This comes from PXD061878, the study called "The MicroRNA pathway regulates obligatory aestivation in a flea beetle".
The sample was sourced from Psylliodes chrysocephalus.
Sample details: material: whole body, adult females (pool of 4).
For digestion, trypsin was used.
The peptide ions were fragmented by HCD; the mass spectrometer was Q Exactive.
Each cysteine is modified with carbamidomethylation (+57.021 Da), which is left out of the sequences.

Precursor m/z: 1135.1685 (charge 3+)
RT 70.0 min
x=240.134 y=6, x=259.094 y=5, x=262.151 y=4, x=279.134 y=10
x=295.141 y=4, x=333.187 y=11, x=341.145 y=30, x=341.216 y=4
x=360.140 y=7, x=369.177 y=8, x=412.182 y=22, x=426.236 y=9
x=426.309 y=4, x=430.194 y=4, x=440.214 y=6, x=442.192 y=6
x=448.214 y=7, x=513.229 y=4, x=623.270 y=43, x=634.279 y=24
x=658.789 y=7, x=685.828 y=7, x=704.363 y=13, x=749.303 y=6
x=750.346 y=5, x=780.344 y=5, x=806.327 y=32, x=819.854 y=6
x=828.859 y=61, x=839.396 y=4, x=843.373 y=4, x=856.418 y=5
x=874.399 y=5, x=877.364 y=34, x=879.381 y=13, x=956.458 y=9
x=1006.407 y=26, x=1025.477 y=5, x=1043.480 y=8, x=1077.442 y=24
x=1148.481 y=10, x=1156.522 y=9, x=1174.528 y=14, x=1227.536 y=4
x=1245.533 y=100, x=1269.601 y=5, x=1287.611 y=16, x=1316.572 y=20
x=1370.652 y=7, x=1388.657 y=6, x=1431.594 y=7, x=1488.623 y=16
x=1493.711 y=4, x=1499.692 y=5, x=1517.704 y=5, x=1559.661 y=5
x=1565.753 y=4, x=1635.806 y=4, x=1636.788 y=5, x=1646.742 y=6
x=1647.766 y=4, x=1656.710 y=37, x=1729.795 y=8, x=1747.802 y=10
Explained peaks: y2 +SR 262.151 | y3 +A 333.187 | y4 +D 448.214 | y6 +GE 634.279 | y7 +D 749.303 | y8 +G 806.327 | y9 +A 877.364 | y10 +E 1006.407 | y11 +A 1077.442 | y12 +A 1148.481 | y13 +P 1245.533 | y13²⁺ 623.270 | y14 +A 1316.572 | y14²⁺ 658.789 | y15 +D 1431.594 | y16 +G 1488.623 | y17 +A 1559.661 | y18 +P 1656.710 | y18²⁺ 828.859 | y19²⁺ +T 879.381 | b4 341.216 | b9 956.458 | b10 +S 1043.480 | b11 +M 1174.528 | b12 +L 1287.611 | b13 +T 1388.657 | b14 +E 1517.704 | b15 +E 1646.742 | b16 +T 1747.802 | y18-H2O²⁺ 819.854 | b10-H2O 1025.477 | b11-H2O 1156.522 | b12-H2O 1269.601 | b13-H2O 1370.652 | b14-H2O 1499.692 | b16-H2O 1729.795 | int(APA) 240.134 | int(EE) 259.094 | int(PAGD) 341.145 | int(TEE) 360.140 | int(PAAE) 369.177 | int(PAGDA) 412.182 | int(PAAEA) 440.214
Sequence: LGLGIDEEESMLTEETPAGDAPAAEAGDGEDASR (confidence 0.99)
Elemental formula: C138H219N37O61S
Calculated monoisotopic mass: 3402.4893 Da
Explained intensity: 86%
Bonds covered: 24 of 33
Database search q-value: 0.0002
Protein: Heat shock protein 83 (PSYICH_LOCUS6108, A0A9P0GD21)
Residues: 681-714
Observed mass: 3402.484 Da
Order taken from the database: L1-G4, I5-E9, G29-E30, S33-R34